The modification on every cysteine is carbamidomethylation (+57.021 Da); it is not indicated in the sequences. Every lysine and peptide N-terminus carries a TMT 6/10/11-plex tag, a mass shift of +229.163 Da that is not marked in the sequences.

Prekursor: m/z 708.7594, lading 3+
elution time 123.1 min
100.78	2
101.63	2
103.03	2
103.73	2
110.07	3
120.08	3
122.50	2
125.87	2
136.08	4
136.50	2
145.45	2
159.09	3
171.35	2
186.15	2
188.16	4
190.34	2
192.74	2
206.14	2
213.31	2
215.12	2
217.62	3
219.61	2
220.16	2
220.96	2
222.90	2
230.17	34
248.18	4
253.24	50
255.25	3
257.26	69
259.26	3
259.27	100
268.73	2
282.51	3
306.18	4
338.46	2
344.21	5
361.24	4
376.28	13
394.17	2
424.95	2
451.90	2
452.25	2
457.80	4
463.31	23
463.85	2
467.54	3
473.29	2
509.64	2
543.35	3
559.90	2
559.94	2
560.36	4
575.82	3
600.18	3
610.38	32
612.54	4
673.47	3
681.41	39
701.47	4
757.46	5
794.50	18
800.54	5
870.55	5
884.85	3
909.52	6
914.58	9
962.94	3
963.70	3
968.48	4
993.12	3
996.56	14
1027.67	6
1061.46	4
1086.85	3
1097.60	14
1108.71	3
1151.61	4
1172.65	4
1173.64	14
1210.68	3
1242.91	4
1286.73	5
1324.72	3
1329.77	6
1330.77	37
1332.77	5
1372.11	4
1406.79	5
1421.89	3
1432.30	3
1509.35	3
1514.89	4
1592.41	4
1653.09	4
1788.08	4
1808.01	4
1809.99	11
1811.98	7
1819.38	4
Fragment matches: {"y1": 376.28, "y2": 463.31, "y3": 610.38, "y4": 681.41, "y5": 794.50, "y6": 909.52, "y7": 996.56, "y8": 1097.60, "y9": 1210.68, "y10": 1324.72, "b1": 344.21, "b2": 701.47, "b3": 800.54, "b4": 914.58, "b4(2+)": 457.80, "b5": 1027.67, "b8": 1330.77, "b10": 1514.89, "a2": 673.47, "F immonium": 120.08, "cleaved tag": 230.17}
Assignment: NKVNLTSDIAFSK 0.99
Elemental formula: C87[13C]12H165N20[15N]3O27
Monoisotopic mass: 2123.2559 Da
Bonds covered: 12 of 12
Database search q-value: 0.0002
Measured neutral mass: 2123.256 Da
Order not shown by the fragments: none

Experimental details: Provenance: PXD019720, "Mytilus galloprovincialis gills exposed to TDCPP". The sample was taken from Mytilus galloprovincialis. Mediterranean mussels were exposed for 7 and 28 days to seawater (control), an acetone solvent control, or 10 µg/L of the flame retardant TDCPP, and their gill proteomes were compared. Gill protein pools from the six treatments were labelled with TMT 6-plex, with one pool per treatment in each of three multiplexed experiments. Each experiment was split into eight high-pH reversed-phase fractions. Sample conditions: run type: fraction series; material: gills; mixed conditions: control, solvent control (acetone) and TDCPP 10 µg/L at 7 and 28 days; extract: high pH reversed-phase peptide fraction; fraction: fraction 7. Protease for the digest: trypsin. MS instrument: LTQ Orbitrap Elite.